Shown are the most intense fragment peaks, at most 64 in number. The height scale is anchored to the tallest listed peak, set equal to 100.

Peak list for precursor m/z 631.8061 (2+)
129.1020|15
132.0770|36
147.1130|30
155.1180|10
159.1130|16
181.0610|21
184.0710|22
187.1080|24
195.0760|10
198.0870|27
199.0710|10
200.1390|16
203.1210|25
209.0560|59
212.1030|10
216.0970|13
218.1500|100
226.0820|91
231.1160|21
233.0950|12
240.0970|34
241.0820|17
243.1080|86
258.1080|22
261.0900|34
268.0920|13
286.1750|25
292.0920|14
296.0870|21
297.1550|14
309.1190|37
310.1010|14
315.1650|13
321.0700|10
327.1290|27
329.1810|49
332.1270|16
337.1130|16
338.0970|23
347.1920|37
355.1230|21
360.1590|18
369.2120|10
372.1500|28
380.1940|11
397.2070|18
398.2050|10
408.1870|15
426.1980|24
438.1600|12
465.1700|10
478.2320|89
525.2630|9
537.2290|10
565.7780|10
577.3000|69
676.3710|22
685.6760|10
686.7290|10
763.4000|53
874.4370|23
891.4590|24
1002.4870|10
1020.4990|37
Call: NQEQSVVMEAK (0.99)
Molecular formula: C51H87N15O20S
Theoretical neutral mass: 1261.5973 Da
Mass error: +0.3 ppm
Share of listed intensity explained: 68%
Backbone bonds with an ion: 9 of 10
Protein match: Aminopeptidase (MGAL_10B019629, A0A8B6D196)
Location: 743-753
Organism: Mytilus galloprovincialis
Observed mass: 1261.598 Da
Order not fixed by the main ion series: N1-Q2
What each peak is: [(129.1020, "y1-H2O"), (147.1130, "y1"), (159.1130, "int(SV-CO)"), (187.1080, "int(SV)"), (198.0870, "int(QS-H2O)"), (200.1390, "y2-H2O"), (203.1210, "int(VM-CO)"), (216.0970, "int(QS)"), (218.1500, "y2"), (226.0820, "b2-NH3"), (231.1160, "int(VM)"), (233.0950, "int(ME-CO)"), (240.0970, "int(QE-H2O)"), (243.1080, "b2"), (258.1080, "int(QE)"), (261.0900, "int(ME)"), (286.1750, "int(SVV)"), (297.1550, "int(QSV-H2O)"), (315.1650, "int(QSV)"), (329.1810, "y3-H2O"), (332.1270, "int(MEA)"), (347.1920, "y3"), (355.1230, "b3-NH3"), (360.1590, "int(VME)"), (372.1500, "b3"), (478.2320, "y4"), (565.7780, "y10-H2O^2"), (577.3000, "y5"), (676.3710, "y6"), (763.4000, "y7"), (874.4370, "y8-NH3"), (891.4590, "y8"), (1002.4870, "y9-H2O"), (1020.4990, "y9")]

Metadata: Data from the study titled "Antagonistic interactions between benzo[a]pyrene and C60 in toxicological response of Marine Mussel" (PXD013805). Sample species: Mytilus galloprovincialis. The protein sample was treated with trypsin for digestion. Instrument = LTQ Orbitrap Velos.